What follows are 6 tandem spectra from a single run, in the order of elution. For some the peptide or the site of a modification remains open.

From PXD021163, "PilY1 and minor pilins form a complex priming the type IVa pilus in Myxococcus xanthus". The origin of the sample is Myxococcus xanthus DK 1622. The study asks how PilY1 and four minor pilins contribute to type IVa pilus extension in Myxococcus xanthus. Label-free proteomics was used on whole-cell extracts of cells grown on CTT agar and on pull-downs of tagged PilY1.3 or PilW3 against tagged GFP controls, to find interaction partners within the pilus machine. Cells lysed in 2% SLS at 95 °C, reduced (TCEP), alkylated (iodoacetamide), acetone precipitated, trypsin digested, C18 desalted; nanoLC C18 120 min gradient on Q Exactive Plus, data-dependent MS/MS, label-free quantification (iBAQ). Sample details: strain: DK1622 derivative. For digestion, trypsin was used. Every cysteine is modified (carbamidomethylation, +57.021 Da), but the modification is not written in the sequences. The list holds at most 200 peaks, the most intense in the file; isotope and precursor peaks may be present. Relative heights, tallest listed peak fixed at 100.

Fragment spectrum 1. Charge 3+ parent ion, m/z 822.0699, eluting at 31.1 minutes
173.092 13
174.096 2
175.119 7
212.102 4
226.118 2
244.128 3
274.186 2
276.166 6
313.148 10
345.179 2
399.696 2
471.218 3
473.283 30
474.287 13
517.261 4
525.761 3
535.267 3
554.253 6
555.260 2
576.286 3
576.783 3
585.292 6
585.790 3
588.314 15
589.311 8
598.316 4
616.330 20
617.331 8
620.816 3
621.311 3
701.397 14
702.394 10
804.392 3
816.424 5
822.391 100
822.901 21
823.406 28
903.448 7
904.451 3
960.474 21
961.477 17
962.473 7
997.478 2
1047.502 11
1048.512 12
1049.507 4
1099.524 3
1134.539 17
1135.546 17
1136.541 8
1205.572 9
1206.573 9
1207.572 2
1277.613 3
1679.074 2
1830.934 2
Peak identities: no assignments
Possible peptides: unknown

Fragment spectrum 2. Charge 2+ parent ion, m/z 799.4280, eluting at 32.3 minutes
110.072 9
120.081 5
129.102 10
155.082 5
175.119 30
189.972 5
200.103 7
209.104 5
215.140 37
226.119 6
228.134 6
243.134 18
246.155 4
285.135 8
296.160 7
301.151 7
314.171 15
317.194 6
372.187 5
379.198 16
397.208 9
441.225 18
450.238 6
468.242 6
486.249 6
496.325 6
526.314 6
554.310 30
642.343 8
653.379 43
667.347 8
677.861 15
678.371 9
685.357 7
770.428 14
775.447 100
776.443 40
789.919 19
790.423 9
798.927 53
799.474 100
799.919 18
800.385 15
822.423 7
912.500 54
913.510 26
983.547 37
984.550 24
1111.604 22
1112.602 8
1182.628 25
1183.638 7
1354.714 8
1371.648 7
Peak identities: no assignments
Possible peptides: no reliable match

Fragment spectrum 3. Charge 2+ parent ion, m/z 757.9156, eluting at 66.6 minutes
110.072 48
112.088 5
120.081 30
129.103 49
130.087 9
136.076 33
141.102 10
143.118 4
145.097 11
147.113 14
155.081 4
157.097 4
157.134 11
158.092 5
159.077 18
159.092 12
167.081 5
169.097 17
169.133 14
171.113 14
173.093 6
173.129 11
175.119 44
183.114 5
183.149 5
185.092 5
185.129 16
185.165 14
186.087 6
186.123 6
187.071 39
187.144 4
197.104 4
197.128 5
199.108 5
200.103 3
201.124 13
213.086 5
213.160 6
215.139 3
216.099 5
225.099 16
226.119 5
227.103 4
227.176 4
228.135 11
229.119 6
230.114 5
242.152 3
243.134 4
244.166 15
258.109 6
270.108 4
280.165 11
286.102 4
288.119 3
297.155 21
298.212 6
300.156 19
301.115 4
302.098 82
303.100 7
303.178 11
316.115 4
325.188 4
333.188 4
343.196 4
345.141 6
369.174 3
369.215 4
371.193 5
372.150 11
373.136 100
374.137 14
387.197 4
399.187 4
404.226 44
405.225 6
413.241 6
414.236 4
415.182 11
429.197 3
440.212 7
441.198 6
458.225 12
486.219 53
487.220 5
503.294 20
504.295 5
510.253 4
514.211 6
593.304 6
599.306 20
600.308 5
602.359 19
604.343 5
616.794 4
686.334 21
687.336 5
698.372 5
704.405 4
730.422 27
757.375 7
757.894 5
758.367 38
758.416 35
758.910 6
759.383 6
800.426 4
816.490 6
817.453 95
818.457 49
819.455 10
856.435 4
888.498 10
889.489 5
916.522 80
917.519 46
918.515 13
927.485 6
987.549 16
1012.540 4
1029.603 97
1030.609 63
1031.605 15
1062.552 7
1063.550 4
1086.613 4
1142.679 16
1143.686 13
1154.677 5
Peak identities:
1029.603	y_9
817.453	y_7
916.522	y_8
1030.609	y_9 isotope
818.457	y_7 isotope
917.519	y_8 isotope
175.119	y_1
404.226	y_3
730.422	y_6
503.294	y_4
602.359	y_5
300.156	DAI internal
1031.605	y_9 2nd isotope
918.515	y_8 2nd isotope
372.150	b_4
303.178	y_2
819.455	y_7 2nd isotope
258.109	ADA internal
413.241	DAIL internal
298.212	AIL internal
405.225	y_3 isotope
186.087	b_2
112.088	R-NH3 immonium
371.193	ADAI internal
504.295	y_4 isotope
158.092	a_2
800.426	y_7-NH3
387.197	y_3-NH3
301.115	b_3
414.236	VSQV internal
Possible peptides:
  NADAILVSQVVTQR selected as M+1 (90%)
Intensity explained: 38%; Order not fixed by the main ion series: N1-A2

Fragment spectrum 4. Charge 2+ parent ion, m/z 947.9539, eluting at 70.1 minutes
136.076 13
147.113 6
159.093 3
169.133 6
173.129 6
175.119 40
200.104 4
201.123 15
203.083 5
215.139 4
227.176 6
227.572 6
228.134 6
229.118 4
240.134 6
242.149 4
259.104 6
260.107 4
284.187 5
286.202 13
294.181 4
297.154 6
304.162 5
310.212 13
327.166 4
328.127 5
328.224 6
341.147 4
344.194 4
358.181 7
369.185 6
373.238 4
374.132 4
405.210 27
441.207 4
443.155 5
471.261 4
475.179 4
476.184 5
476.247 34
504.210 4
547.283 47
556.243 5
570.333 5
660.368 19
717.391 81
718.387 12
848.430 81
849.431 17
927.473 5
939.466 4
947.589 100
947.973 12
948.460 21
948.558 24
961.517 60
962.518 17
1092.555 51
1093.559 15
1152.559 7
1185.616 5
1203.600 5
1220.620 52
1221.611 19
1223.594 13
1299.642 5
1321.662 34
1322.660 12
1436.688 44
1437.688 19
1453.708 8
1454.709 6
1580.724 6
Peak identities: no assignments
Possible peptides: unassigned

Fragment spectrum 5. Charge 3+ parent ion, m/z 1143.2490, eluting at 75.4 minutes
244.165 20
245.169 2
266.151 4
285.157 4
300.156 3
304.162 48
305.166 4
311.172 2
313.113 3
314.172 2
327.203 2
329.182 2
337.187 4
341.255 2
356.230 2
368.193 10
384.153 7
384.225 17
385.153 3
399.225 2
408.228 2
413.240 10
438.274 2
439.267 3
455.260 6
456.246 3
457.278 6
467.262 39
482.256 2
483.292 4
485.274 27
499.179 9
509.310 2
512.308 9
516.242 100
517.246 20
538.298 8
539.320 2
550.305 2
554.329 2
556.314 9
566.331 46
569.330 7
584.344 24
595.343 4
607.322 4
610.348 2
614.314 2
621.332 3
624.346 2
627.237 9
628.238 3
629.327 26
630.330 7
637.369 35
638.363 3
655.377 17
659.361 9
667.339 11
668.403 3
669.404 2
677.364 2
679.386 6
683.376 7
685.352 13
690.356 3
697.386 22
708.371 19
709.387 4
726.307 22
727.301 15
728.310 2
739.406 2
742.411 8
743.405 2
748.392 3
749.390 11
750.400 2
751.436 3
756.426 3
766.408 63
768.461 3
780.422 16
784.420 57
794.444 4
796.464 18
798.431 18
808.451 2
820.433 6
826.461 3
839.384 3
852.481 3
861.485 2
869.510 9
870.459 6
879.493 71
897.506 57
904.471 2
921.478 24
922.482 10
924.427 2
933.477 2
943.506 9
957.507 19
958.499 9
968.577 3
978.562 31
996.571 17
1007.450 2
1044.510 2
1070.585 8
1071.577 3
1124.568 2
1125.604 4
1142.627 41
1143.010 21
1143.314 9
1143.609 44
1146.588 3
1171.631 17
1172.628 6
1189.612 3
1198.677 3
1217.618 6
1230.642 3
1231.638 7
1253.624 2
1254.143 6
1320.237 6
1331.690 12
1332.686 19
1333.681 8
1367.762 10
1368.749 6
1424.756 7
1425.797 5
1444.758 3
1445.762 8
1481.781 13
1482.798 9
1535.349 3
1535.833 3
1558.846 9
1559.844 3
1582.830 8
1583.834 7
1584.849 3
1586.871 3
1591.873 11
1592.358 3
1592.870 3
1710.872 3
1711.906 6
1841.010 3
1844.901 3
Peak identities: no assignments
Possible peptides: unknown
Seems to contain ions of: NVPPAAAQATPQAGQGQEGATGGPVTLSQIIPDER, charge 3, m/z 1142.91; its peaks: y_2 304.162, b_3 311.172, y_4 516.242, b_7 621.332, y_5 629.327, y_6 742.411, b_8 749.390, b_9 820.433, b_10 921.478, y_9 1070.585, b_12 1146.588, y_10 1171.631

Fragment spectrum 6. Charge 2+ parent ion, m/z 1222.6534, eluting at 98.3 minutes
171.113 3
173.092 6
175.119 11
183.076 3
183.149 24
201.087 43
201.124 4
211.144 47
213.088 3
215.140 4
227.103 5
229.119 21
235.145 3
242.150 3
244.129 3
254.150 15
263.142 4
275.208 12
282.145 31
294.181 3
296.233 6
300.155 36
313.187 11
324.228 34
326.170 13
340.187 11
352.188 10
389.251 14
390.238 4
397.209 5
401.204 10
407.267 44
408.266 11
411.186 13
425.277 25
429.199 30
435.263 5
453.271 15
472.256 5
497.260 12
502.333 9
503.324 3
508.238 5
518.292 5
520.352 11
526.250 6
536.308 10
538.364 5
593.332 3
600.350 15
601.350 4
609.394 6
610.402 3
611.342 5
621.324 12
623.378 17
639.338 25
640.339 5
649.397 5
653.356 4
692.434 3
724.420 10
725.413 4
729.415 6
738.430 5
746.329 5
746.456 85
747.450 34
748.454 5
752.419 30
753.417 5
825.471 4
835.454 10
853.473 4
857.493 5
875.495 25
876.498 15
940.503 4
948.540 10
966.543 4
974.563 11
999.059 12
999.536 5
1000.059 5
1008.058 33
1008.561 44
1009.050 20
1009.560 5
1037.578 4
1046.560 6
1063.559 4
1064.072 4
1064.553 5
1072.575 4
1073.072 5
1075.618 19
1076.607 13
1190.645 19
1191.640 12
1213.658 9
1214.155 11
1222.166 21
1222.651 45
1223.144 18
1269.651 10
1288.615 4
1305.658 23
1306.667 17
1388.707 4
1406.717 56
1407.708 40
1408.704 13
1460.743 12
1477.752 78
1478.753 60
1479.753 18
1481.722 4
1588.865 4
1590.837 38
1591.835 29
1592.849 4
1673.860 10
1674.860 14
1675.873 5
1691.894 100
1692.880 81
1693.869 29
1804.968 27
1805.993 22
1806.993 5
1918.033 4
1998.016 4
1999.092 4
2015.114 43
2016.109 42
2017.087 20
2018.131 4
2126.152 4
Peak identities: no assignments
Possible peptides: no reliable match